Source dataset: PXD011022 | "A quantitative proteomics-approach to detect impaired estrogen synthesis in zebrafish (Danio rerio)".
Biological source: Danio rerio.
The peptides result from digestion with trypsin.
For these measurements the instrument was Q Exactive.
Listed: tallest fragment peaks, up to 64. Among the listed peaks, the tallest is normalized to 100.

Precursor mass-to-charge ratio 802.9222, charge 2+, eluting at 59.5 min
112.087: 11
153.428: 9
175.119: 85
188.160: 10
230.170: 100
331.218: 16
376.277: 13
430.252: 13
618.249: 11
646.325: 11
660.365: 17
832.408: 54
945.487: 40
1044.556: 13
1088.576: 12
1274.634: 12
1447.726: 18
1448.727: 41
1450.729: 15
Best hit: [TMT6plex]-TGEEWLVTVADR (very high, 99%)
PTMs: a TMT 6/10/11-plex tag on the N-terminus; Formula: C68[13C]4H114N17[15N]O23; Calculated mass: 1603.8409 Da; Error: -6.9 ppm; Matched intensity: 74%; Protein match: Major vault protein (mvp, Q6P3L0); Residues: 249-260
Interpreted peaks:
m/z 175.119: y1
m/z 660.365: y6
m/z 1088.576: y9
m/z 1274.634: y11
m/z 331.218: b1
m/z 646.325: b4
m/z 832.408: b5
m/z 945.487: b6
m/z 1044.556: b7
m/z 112.087: imm. R-NH3
m/z 230.170: tag ion